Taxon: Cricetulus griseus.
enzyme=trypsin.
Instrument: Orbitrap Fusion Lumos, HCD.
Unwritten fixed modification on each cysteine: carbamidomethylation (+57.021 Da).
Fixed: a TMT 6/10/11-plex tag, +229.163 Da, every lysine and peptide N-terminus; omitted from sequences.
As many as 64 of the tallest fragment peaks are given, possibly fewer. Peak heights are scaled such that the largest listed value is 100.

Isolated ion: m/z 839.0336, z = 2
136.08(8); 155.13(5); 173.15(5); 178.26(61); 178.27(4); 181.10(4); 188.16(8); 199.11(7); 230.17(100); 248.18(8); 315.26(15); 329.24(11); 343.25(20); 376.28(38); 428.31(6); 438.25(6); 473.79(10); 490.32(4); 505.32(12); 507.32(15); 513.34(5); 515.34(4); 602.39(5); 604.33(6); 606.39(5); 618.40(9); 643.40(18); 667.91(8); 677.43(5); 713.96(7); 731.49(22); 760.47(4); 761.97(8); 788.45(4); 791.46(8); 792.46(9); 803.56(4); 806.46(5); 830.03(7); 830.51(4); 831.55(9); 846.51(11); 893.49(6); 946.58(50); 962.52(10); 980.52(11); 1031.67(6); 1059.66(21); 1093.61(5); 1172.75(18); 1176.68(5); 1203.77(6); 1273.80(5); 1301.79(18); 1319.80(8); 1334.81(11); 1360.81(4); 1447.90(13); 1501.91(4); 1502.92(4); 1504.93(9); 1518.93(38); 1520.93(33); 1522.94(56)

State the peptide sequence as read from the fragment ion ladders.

Precursor (2+) at m/z 839.0336: neutral mass 1676.053 Da.

Reading the y ions from the C-terminus, with water plus a proton (19.018) as the start:
y1 376.28: +357.26 = K(+229.16)
y2 505.32: +129.04 = E
y3 618.40: +113.08 = L/I
y4 731.49: +113.09 = L/I
y5 846.51: +115.02 = D
y6 1203.77: +357.26 = K(+229.16)
y7 1334.81: +131.04 = M
Going from the last y ion to the whole peptide (MH+): 342.25 = L/I with the terminal +229.16

b ladder, starting at 1.007 for a proton, read from the N-terminus:
b1 343.25: +342.24 = L/I with the terminal +229.16
b3 831.55: +488.30 = a mass that would fit K(+229.16) + M
b4 946.58: +115.03 = D
b5 1059.66: +113.08 = L/I
b6 1172.75: +113.09 = L/I
b7 1301.79: +129.04 = E
Final b -> MH+ less water: 357.26 = K(+229.16)

Matched to IMKDILEK, 1676.051 Da calc. These steps cannot tell L from I.

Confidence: 99%
Ion assignments:
230.17,intact tag
315.26,a1
343.25,b1
376.28,y1
473.79,b4++
505.32,y2
602.39,y6++
604.33,internal-MKD
618.40,y3
667.91,y7++
731.49,y4
803.56,a3
830.03,p-H2O++
831.55,b3
846.51,y5
946.58,b4
1031.67,a5
1059.66,b5
1172.75,b6
1203.77,y6
1273.80,a7
1301.79,b7
1334.81,y7